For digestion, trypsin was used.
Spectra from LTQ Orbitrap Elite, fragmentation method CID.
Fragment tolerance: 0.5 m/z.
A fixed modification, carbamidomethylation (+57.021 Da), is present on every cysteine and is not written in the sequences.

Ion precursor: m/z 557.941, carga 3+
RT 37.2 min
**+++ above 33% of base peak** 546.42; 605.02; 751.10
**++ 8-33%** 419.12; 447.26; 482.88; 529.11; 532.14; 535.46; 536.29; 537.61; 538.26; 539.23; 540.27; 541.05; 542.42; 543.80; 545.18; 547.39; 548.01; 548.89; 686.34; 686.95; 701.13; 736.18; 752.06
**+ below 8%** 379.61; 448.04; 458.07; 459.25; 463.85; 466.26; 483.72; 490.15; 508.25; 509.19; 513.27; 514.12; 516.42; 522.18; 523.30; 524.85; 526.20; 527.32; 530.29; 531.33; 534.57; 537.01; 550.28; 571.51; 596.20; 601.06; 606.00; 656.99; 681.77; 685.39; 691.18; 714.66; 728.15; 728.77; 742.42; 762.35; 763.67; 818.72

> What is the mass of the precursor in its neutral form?
That works out to 1670.801 Da: (m/z − 1.00728) × 3.

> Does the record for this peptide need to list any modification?
Yes, it has carbamylation on the N-terminus.

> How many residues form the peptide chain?
14 residues long.

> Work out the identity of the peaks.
[(482.88, "y9++"), (605.02, "y11++"), (686.34, "y12++"), (751.10, "y13++"), (419.12, "y7++ or b7++"), (447.26, "y8++ or b3-NH3")]

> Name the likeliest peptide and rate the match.
- [Carbamyl]-QEYDEAGPSIVHRK, 0.85

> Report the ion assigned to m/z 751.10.
m/z: 751.10 | Ion: y13++ | Description: the last 13 residues (EYDEAGPSIVHRK), charge 2+

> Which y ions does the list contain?
y9, y11, y12 and y13.

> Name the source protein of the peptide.
Actin, alpha skeletal muscle (Acta1, P68134), residues 362 to 375; it is shared, with other genes numbering 2.

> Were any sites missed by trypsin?
1, located after R13.